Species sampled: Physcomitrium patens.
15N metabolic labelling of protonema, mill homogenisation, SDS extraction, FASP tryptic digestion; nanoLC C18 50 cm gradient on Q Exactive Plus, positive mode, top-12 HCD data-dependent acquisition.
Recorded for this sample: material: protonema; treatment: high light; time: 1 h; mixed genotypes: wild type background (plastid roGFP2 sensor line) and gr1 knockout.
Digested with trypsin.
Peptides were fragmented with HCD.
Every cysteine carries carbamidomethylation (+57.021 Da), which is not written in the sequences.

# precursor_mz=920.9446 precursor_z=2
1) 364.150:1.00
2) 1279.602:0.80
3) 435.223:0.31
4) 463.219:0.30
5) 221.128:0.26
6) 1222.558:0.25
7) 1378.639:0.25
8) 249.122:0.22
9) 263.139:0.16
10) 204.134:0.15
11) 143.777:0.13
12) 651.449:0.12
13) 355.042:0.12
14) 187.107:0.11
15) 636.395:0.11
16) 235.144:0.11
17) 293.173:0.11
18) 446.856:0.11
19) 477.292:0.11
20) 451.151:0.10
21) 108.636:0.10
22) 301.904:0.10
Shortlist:
1. TFDVVGPVCESADFLGK	90%
Molecular formula: C82H125N19O27S
Theoretical neutral mass: 1839.8713 Da
Error: +1.8 ppm
Cleavages seen: 6 of 16
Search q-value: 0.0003
Organism: Physcomitrium patens
Peak assignments: y2 (204.134), y11 (1222.558), y12 (1279.602), b2 (249.122), b3 (364.150), b4 (463.219), y2-NH3 (187.107), a2 (221.128), a4 (435.223)